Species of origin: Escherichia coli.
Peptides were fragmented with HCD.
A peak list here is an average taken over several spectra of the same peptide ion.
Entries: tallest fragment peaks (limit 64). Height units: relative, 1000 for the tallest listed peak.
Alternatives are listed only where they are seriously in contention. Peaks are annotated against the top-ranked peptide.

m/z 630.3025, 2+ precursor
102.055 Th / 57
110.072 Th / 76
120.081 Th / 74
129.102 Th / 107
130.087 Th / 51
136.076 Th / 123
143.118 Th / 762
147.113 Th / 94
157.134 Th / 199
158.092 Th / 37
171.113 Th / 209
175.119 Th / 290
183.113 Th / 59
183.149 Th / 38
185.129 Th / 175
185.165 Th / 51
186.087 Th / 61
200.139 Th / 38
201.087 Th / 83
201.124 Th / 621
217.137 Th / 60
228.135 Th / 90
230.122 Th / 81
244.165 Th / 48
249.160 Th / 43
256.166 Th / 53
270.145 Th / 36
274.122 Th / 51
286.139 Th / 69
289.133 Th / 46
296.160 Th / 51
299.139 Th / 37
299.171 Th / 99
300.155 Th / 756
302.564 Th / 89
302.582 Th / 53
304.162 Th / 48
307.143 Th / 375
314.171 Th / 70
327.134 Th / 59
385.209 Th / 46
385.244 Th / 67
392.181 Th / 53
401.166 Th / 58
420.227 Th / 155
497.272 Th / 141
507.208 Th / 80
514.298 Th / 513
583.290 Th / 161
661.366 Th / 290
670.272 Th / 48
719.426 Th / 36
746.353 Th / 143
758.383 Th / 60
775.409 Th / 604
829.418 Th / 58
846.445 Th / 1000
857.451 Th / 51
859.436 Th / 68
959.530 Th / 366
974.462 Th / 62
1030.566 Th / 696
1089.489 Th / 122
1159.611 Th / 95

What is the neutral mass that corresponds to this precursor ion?
Multiplying (m/z − 1.00728) by 2 gives a neutral mass of 1258.590 Da.

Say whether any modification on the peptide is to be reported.
Yes, it bears carbamidomethylation on C9.

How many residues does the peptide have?
10 residues long.

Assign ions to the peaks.
y1: 147.113
y2: 307.143
y3: 420.227
y4: 583.290
y5: 746.353
y6: 859.436
y7: 974.462
y8: 1089.489
b2: 171.113
b3: 286.139
b4: 401.166
y1-18: 129.102
y1-17: 130.087
y2-18: 289.133
a2: 143.118
internal DLY: 392.181
internal DDLY: 507.208
immonium Y: 136.076

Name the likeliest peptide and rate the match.
GIDDLYYIC[Carbamidomethyl]K [0.99]

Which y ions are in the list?
y1, y2, y3, y4, y5, y6, y7 and y8.